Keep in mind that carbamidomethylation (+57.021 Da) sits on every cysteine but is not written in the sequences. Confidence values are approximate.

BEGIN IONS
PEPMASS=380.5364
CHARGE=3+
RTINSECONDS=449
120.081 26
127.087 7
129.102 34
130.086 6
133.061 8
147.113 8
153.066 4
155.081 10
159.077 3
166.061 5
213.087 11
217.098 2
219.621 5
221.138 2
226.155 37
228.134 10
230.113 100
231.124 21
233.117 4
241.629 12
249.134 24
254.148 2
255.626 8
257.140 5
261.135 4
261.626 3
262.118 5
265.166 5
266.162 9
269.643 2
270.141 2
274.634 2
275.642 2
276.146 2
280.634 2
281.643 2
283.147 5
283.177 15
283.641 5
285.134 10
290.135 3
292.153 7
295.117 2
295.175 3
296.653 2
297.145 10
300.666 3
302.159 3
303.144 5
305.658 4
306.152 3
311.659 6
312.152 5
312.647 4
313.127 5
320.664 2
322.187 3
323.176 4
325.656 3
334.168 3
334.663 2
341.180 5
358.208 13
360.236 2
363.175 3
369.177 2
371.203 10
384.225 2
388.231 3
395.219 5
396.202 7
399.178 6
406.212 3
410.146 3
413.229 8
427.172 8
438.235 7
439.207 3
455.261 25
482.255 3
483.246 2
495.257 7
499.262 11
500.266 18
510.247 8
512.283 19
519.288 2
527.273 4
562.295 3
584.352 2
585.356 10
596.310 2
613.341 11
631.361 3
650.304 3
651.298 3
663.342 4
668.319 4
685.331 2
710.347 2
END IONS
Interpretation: KHFNTGPKPN (secure, 99%)
Formula: C51H78N16O14
Error: -0.9 ppm
Matched intensity: 58%
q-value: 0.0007
Taxon: Homo sapiens
Peptide ends: one end was not made by the enzyme
Order taken from the database: K1-H2
Assigned peaks: 120.081 is imm(F), 127.087 is int. GP-CO, 133.061 is y(1), 155.081 is int. GP, 159.077 is int. TG, 213.087 is y(2)-NH3, 219.621 is y(4)-NH3++, 226.155 is int. PK, 228.134 is y(4)++, 230.113 is y(2), 249.134 is b(2)-NH3, 255.626 is b(4)-NH3++, 257.140 is int. HF-CO, 262.118 is int. FN, 266.162 is b(2), 283.177 is int. GPK, 285.134 is int. HF, 292.153 is y(8)+++, 305.658 is b(5)-H2O++, 306.152 is b(5)-NH3++, 334.168 is b(6)-H2O++, 334.663 is b(6)-NH3++, 341.180 is y(3)-NH3, 358.208 is y(3), 384.225 is int. TGPK, 395.219 is b(3)-H2O, 396.202 is b(3)-NH3, 399.178 is int. HFN, 413.229 is b(3), 438.235 is y(4)-NH3, 455.261 is y(4), 495.257 is y(5)-NH3, 510.247 is b(4)-NH3, 512.283 is y(5), 527.273 is b(4), 596.310 is y(6)-NH3, 668.319 is b(6)-NH3, 710.347 is y(7)-NH3

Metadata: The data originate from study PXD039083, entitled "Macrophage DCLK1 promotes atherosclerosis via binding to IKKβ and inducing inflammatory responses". Species: Homo sapiens. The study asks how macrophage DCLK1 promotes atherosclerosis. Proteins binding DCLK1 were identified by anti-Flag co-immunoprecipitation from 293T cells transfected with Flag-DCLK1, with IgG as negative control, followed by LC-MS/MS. The peptides come from proteins digested with trypsin. The mass spectrometer used was Q Exactive Plus, with HCD as the fragmentation method.